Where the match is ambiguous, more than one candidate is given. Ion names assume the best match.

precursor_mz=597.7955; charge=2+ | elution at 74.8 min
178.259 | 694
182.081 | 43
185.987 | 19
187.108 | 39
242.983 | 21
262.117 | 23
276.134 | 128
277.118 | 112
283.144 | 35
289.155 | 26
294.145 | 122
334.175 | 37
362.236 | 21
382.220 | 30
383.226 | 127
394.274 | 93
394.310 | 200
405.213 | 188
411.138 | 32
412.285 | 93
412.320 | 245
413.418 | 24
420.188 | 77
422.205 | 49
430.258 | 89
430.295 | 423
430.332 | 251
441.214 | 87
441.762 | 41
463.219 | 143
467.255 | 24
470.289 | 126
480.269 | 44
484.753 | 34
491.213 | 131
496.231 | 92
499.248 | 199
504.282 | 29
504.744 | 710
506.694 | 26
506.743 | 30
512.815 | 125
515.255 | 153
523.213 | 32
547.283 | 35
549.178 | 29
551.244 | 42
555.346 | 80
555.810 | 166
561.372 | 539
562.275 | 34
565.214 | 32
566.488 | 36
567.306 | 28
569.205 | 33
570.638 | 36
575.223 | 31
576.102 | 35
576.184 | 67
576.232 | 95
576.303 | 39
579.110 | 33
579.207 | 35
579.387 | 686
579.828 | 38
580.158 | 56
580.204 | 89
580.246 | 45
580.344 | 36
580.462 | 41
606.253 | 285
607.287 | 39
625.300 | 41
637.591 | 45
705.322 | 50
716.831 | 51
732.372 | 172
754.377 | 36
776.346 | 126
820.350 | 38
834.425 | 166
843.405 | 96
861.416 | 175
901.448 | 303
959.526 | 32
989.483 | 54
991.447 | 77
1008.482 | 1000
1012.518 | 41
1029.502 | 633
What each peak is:
y_2 +QF: 294.145
y_3 +F: 441.214
y_5 +KY: 732.372
y_6 +E: 861.416
y_7 +F: 1008.482
y_7^2+: 504.744
b_2 +SV: 187.108
b_3 +F: 334.175
b_4 +E: 463.219
b_6 +KY: 754.377
b_7 +F: 901.448
b_8 +Q: 1029.502
b_8^2+: 515.255
y_2-H2O: 276.134
y_2-NH3: 277.118
y_6-H2O: 843.405
y_6-H2O^2+: 422.205
y_7-NH3: 991.447
y_7-NH3^2+: 496.231
b_8-NH3^2+: 506.743
internal FEK: 405.213
internal VFEK: 504.282
First choice: SVFEKYFQF
Confidence: confident
Not ruled out: -
Modified residues: none
Theoretical neutral mass: 1193.5757 Da
Precursor mass error: +0.6 ppm
Intensity explained: 40%
Bonds covered: 6 of 8
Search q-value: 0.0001
From protein: Actin-related protein 2/3 complex subunit 2 (ARPC2, O15144)
Protein's organism: Homo sapiens
Precursor neutral mass: 1193.576 Da
Order not shown by the fragments: S1-V2, K5-Y6

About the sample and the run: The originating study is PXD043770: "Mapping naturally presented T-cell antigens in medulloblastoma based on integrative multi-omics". The sample analysed here came from Homo sapiens. Sample conditions: material: brain tumor tissue; clinical group: medulloblastoma; extract: HLA class I immunoprecipitation (W6/32). The samples were not digested with a protease. Spectra were recorded on Orbitrap Fusion Lumos using CID fragmentation.